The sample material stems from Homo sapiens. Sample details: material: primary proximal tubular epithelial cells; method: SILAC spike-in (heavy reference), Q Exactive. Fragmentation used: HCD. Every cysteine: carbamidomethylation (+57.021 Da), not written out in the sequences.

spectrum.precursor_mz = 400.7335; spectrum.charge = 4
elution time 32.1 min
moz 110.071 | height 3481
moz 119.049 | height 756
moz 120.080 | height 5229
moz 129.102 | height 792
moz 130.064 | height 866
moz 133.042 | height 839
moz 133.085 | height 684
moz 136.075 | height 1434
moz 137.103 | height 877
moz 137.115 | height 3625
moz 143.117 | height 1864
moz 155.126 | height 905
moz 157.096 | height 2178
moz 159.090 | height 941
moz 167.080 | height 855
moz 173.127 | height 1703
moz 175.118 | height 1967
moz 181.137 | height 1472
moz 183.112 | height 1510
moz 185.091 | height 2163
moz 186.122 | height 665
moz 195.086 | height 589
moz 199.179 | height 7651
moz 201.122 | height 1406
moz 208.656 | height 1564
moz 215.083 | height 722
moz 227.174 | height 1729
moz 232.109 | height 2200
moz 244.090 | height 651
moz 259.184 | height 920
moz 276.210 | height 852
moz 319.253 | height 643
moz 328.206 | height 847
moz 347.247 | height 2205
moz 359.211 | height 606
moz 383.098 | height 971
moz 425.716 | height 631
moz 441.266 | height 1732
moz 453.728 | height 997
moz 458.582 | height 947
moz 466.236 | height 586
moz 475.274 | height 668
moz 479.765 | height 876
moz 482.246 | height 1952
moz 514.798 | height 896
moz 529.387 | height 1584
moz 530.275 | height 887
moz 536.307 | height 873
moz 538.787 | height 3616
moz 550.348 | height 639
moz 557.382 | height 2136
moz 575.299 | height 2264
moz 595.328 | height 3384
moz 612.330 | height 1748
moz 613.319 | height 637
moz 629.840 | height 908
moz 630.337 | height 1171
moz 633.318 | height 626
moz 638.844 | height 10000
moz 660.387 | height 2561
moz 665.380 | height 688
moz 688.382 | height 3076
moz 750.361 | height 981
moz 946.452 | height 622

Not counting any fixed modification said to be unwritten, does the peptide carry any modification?
No, nothing to report.

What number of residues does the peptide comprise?
The peptide is 13 residues long.

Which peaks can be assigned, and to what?
175.118 → y1 +R
466.236 → y3 +YQ
750.361 → y5 +HF
482.246 → y7++ +GR
538.787 → y8++ +I
595.328 → y9++ +L
638.844 → y10++ +S
458.582 → y11+++ +P
227.174 → b2 +LL
946.452 → y7-NH3
530.275 → y8-NH3++
629.840 → y10-H2O++
630.337 → y10-NH3++
199.179 → a2
157.096 → int(PS-CO)
167.080 → int(PS-H2O)
173.127 → int(SL-CO)
183.112 → int(SL-H2O)
185.091 → int(PS)
201.122 → int(SL)
110.071 → imm(H)
120.080 → imm(F)
136.075 → imm(Y)

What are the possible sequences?
* LLPSLIGRHFYQR, near certain

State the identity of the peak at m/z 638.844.
The ion at m/z 638.844 is y10++, corresponding to the last 10 residues (SLIGRHFYQR), charge 2+.